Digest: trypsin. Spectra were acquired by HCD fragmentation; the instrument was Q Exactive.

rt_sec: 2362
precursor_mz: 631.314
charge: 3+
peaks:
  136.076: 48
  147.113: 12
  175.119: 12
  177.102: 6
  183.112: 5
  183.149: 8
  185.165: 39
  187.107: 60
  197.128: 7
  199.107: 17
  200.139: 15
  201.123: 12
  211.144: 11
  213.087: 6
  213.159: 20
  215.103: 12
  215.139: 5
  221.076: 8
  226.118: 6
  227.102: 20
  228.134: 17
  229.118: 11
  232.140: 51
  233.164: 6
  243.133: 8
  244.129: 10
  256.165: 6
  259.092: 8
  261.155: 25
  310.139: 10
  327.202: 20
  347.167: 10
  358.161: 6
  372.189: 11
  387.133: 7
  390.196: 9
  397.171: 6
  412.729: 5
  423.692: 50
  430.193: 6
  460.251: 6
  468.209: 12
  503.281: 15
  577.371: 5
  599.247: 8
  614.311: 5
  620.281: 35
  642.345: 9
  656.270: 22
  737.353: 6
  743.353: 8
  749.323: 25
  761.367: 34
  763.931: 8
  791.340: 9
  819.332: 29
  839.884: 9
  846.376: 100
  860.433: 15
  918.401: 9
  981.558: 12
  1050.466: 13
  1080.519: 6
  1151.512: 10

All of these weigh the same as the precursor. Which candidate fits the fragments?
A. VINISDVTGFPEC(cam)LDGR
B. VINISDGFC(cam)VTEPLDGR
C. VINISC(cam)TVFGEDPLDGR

Best fit: A
Matched b and y ions stand at 13 for A, 7 for B and 6 for C.

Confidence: very strong, 99%
Ions assigned:
175.12,y1
185.17,a2
213.16,b2
232.14,y2
327.20,b3
347.17,y3
387.13,internal PEC(cam)
423.69,y7++
430.19,internal NISD
460.25,y4
620.28,y5
642.35,b6
749.32,y6
846.38,y7
1050.47,y9
1151.51,y10